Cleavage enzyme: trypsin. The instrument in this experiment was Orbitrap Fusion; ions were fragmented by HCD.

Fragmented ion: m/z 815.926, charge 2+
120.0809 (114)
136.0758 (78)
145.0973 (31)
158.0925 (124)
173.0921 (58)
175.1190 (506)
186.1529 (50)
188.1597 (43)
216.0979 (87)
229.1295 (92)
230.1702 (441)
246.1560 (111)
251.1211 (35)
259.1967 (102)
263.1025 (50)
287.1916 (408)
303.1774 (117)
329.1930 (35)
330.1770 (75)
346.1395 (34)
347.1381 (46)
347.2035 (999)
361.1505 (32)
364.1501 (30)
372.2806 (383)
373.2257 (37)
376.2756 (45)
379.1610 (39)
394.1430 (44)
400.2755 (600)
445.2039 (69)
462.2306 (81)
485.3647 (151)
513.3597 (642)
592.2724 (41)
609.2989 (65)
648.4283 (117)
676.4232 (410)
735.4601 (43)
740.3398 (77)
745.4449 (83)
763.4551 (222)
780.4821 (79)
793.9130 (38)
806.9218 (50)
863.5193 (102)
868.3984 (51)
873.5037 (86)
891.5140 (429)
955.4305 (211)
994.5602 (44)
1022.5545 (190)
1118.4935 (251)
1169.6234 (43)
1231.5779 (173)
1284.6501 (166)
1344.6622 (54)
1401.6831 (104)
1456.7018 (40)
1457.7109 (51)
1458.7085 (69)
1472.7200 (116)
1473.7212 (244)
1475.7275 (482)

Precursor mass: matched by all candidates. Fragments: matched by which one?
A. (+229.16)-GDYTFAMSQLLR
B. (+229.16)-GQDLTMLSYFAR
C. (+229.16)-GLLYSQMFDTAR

Answer: C
b and y ion matches: 3 for A, 4 for B and 20 for C.

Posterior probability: 0.99
Explained peaks: 120.0809 immonium F, 136.0758 immonium Y, 145.0973 internal-TA-CO, 158.0925 y1-NH3+, 173.0921 internal-TA, 175.1190 y1+, 216.0979 internal-SQ, 229.1295 y2-NH3+, 230.1702 whole tag, 246.1560 y2+, 259.1967 a1+, 263.1025 internal-FD, 287.1916 b1+, 329.1930 y3-H2O+, 330.1770 y3-NH3+, 346.1395 internal-FDT-H2O, 347.1381 internal-SQM, 347.2035 y3+, 361.1505 internal-YSQ-H2O, 364.1501 internal-FDT, 372.2806 a2+, 379.1610 internal-YSQ, 394.1430 internal-MFD, 400.2755 b2+, 445.2039 y4-NH3+, 462.2306 y4+, 485.3647 a3+, 513.3597 b3+, 592.2724 y5-NH3+, 609.2989 y5+, 648.4283 a4+, 676.4232 b4+, 735.4601 a5+, 740.3398 y6+, 745.4449 b5-H2O+, 763.4551 b5+, 806.9218 prec-H2O++, 863.5193 a6+, 868.3984 y7+, 873.5037 b6-H2O+, 891.5140 b6+, 955.4305 y8+, 994.5602 a7+, 1022.5545 b7+, 1118.4935 y9+, 1169.6234 b8+, 1231.5779 y10+, 1284.6501 b9+, 1344.6622 y11+